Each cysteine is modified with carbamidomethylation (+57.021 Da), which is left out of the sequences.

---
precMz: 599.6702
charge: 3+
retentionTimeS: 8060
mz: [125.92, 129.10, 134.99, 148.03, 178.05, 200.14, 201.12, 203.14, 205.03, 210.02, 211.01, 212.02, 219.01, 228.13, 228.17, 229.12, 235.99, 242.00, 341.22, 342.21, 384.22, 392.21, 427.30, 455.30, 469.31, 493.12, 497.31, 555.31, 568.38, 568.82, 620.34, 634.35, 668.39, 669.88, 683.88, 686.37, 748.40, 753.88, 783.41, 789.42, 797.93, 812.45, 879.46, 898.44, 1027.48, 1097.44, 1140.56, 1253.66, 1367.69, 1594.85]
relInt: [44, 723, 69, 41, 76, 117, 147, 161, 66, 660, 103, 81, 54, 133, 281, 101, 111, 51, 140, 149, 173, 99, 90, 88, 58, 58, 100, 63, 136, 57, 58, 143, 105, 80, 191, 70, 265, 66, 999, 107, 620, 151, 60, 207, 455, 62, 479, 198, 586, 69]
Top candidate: VKNLIEDPARMVLDLA
Conf.: 99%
Alternative assignments: none found
Modifications: none; Elemental formula: C79H137N21O24S; Theoretical neutral mass: 1795.9866 Da; Precursor mass error: +1.2 ppm; Explained intensity: 28%; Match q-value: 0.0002; Measured neutral mass: 1795.989 Da; Residues the ladder does not order: V1-K2, E6-D7, P8-R10, L13-D14, L15-A16
Fragment annotation:
203.14  y2
228.17  b2
342.21  b3
455.30  b4
568.38  b5
812.45  b7
568.82  b10^2
634.35  b11^2
683.88  b12^2
1594.85  b14
797.93  b14^2
789.42  b14-NH3^2
427.30  a4
341.22  internal NLI
469.31  internal KNLI
668.39  internal PARMVL

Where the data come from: Species in the dataset: Leishmania tarentolae and Trypanosoma cruzi cruzi. Digestion protease: trypsin. The peptides were measured on Q Exactive.